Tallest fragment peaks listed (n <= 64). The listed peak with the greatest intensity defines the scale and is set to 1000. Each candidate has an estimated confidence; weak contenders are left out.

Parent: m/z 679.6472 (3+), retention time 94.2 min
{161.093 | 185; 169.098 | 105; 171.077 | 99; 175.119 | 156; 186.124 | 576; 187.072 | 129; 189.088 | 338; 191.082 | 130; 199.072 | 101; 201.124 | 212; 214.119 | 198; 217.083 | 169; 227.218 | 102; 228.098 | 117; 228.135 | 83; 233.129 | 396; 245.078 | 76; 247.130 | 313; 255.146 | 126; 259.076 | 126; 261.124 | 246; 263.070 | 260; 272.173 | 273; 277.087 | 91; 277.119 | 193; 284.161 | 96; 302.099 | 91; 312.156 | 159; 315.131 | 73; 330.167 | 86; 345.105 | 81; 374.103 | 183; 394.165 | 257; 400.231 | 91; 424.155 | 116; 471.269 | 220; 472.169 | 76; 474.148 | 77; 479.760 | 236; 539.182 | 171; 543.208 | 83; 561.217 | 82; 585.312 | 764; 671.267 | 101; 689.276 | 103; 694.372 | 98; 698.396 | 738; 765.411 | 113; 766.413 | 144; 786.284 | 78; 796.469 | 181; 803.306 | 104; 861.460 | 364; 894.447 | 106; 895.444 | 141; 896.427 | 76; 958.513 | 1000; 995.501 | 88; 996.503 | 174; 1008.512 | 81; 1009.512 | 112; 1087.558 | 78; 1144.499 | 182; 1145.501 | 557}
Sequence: DTLNDDEFEPYLNAQPR 99%
Modified residues: none
Theoretical neutral mass: 2035.9123 Da
Precursor mass error: +3.7 ppm
Explained intensity: 50%
Peak annotations: y8 (958.513), y5 (585.312), y6 (698.396), internal PY-CO (233.129), y7 (861.460), a2 (189.088), y2 (272.173), internal PY (261.124), y8²⁺ (479.760), y4 (471.269), internal EF (277.119), b2 (217.083), b3-H2O (312.156), y1 (175.119), y2-NH3 (255.146), b7 (803.306), b2-H2O (199.072), y3 (400.231), b3 (330.167), internal LN (228.135), internal NDD (345.105), b7-NH3 (786.284), y9 (1087.558), internal NDDE (474.148), internal DE (245.078)

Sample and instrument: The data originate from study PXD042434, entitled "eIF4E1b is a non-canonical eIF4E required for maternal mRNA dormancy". Organism: Danio rerio. Protease for the digest: trypsin. The fragments were produced by HCD.